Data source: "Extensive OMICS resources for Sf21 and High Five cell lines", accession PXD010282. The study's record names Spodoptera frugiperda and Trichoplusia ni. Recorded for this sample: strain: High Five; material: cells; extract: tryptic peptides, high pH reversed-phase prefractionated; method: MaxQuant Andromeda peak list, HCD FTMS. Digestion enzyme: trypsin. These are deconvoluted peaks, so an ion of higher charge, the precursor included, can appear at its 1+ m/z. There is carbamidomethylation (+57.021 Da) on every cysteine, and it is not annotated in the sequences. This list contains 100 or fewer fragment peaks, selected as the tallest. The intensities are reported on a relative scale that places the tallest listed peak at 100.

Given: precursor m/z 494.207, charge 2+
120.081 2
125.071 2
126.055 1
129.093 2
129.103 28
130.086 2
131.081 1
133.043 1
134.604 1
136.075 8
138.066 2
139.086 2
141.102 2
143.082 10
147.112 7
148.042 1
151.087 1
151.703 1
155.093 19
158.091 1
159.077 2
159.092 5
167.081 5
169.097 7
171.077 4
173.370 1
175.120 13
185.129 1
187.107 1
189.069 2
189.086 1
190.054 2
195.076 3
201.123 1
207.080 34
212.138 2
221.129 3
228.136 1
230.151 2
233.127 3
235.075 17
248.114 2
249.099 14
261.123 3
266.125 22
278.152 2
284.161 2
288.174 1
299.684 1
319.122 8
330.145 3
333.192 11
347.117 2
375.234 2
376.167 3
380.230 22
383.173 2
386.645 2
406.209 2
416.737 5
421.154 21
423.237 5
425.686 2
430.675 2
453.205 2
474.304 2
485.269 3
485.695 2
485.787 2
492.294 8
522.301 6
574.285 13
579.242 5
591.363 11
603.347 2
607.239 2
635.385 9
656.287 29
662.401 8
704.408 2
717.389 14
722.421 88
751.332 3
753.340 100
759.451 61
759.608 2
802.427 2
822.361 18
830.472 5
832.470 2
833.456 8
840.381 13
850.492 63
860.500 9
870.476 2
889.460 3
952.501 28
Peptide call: M[+15.9949]SPYCWK (strong, 95%)
Elemental formula: C44H62N10O12S2
Monoisotopic mass: 986.3990 Da
Source protein: RNA-splicing ligase RtcB homolog (LOC113508025, A0A7E5X325)
Position in protein: 16-22
Marked peaks:
129.103 y1-H2O
130.086 y1-NH3
133.043 immonium C(cam)
136.075 immonium Y
147.112 y1
159.092 immonium W
171.077 b2-CH4SO
207.080 a2
235.075 b2
333.192 y2
421.154 internal PYC
485.695 p-NH3++
656.287 y4
753.340 y5
822.361 y6-H2O